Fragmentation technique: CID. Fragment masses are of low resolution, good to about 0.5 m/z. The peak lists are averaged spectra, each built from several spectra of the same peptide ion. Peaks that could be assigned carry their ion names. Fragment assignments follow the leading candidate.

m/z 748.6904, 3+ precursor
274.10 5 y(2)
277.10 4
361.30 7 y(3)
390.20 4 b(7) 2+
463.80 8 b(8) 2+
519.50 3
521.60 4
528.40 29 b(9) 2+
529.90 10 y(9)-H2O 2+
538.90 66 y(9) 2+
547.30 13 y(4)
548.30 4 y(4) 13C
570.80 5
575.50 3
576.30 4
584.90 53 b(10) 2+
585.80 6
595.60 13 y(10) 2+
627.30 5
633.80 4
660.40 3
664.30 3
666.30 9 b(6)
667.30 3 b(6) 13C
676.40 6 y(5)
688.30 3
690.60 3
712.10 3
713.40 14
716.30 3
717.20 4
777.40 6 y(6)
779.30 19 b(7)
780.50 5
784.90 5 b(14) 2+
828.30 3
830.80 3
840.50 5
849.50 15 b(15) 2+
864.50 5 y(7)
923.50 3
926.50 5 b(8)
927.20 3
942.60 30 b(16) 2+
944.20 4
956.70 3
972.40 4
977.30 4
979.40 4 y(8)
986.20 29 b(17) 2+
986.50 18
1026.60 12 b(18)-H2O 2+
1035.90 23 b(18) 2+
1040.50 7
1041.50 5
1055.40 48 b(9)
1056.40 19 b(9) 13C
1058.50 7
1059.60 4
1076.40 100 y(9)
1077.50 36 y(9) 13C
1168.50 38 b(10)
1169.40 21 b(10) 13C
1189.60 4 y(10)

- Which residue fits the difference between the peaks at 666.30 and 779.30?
  It works out to 113.00, which fits leucine or isoleucine (L/I) (residue mass 113.08).

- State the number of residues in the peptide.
  The peptide is 19 residues long.

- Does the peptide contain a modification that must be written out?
  No modification to report.

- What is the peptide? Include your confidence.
  HGDQVEIFEIPDSTEWSVR [0.99]

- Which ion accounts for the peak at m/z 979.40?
  That's y(8) at m/z 979.40, in other words the last 8 residues (DSTEWSVR), charge 1+.

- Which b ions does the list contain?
  b6, b7, b8, b9, b10, b14, b15, b16, b17 and b18.